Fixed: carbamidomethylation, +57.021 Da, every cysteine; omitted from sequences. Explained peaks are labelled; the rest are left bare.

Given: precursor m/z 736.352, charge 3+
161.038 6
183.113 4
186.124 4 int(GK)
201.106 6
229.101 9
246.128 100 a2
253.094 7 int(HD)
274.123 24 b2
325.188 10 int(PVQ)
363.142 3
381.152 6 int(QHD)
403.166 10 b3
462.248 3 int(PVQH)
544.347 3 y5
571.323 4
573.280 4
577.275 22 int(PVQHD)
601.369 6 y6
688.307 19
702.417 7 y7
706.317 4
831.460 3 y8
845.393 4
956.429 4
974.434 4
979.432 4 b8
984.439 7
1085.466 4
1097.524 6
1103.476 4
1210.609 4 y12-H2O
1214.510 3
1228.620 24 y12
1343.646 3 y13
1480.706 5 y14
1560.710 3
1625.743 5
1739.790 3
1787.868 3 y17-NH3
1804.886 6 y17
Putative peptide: CIEPVQHDPGNEETGKGNLL
Chance of being right: 0.90
Modifications: only the fixed ones
Theoretical neutral mass: 2206.0324 Da
Bond coverage: 9 of 19
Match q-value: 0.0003
Protein: WD_REPEATS_REGION domain-containing protein (pwp-1, Q9NAQ2)
Organism: Caenorhabditis elegans

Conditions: Species of origin: Caenorhabditis elegans. Sample details: strain: syp-4::ha(ie29); gfp::cosa-1(meIs8); genotype: HA-tagged SYP-4, GFP-tagged COSA-1; material: meiotic nuclei from germline; time: young adult (48 hours after L1); medium: peptone-enriched nematode growth medium with E. coli OP50; treatment: bait: anti-HA antibody (SYP-4::HA); extract: anti-HA immunoprecipitation, in-gel digestion. Digestion of the proteins employed chymotrypsin.